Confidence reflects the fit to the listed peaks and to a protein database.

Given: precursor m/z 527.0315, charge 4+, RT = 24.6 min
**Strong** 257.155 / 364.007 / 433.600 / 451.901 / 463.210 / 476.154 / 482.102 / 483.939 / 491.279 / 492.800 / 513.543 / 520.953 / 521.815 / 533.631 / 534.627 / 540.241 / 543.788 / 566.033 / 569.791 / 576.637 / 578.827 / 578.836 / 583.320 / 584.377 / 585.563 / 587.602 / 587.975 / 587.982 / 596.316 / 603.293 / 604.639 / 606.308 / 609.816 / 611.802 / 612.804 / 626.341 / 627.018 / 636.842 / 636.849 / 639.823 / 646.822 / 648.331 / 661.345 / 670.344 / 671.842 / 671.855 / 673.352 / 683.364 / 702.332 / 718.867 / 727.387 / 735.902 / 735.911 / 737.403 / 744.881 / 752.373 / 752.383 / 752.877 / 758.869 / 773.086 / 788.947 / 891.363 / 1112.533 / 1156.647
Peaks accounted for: y5 (584.377), y8²⁺ (492.800), y10 (1156.647), y10²⁺ (578.827), y12²⁺ (671.855), y13²⁺ (735.911), y14³⁺ (533.631), y15³⁺ (587.982), y13-NH3²⁺ (727.387), b13-H2O²⁺ (752.373), b13-H2O²⁺+i (752.877)
Proposed sequence: ETLYQKADDGRPFPQVIK
Match probability: 0.90
Competing matches: none found
Mods: none | Explained intensity: 19% | Bonds covered: 7 of 17 | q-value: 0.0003 | Taxon: Mus musculus | Neutral mass: 2104.097 Da | Order not shown by the fragments: E1-L3, A7-D8, D9-G10, R11-F13, P14-K18

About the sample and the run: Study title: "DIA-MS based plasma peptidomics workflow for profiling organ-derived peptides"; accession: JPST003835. The biological material was derived from Mus musculus. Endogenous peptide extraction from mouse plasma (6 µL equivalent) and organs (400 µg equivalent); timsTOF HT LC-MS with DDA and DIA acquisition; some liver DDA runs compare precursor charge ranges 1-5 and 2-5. Sample details: material: muscle; extract: endogenous peptide extract. Keep in mind that nobody digested this sample with a protease before measuring it. Instrument = timsTOF HT.